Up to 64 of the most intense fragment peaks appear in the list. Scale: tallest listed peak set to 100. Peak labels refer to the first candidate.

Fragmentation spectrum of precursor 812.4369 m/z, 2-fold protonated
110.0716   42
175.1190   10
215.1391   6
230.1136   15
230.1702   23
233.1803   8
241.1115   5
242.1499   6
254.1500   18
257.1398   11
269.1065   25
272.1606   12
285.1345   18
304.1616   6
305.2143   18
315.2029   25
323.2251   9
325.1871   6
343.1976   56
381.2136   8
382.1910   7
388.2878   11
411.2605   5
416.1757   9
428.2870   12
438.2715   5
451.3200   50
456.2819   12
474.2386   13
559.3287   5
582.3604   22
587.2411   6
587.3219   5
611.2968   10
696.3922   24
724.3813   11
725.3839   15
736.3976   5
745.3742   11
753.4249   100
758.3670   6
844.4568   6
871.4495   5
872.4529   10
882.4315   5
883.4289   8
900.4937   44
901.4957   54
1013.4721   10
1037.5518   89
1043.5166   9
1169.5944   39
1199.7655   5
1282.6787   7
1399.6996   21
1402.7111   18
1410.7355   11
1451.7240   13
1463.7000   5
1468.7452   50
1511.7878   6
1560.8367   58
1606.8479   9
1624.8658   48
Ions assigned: 110.0716: imm(H), 215.1391: b2, 230.1136: int(TGA), 241.1115: int(MH-CO), 242.1499: int(GAI), 254.1500: b3-H2O, 257.1398: int(HF-CO), 269.1065: int(MH), 272.1606: b3, 285.1345: int(HF), 305.2143: cleaved tag, 315.2029: a4, 325.1871: b4-H2O, 343.1976: b4, 382.1910: int(IMH), 416.1757: int(MHF), 428.2870: a5, 438.2715: b5-H2O, 451.3200: y1, 456.2819: b5, 559.3287: a6, 582.3604: y2, 587.3219: b6, 724.3813: b7, 736.3976: y4-NH3, 753.4249: y4, 871.4495: b8, 900.4937: y5, 1037.5518: y6
Call: LTGAIMHFGNMK(tmtpro) (99%)
Mods: a TMTpro tag on K12
Elemental formula: C66[13C]7H119N17[15N]2O18S2
Calculated mass: 1622.8597 Da
Precursor error: -0.3 ppm
Share of listed intensity explained: 54%
Backbone bonds with an ion: 9 of 11
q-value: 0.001
Protein match: Myosin heavy chain, cardiac muscle isoform isoform X3 (LOC103050634, A0A9F2QWV4)
Taxon: Python bivittatus
Stretches of unproven order: L1-T2, G9-N10

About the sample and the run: Source organism: Python bivittatus. Recorded for this sample: material: heart ventricle tissue; mixed: pooled feeding timepoints (TMT multiplex). Enzyme: trypsin. The spectra were recorded on Q Exactive HF-X. Note that fragments of known charge are reported as if singly charged.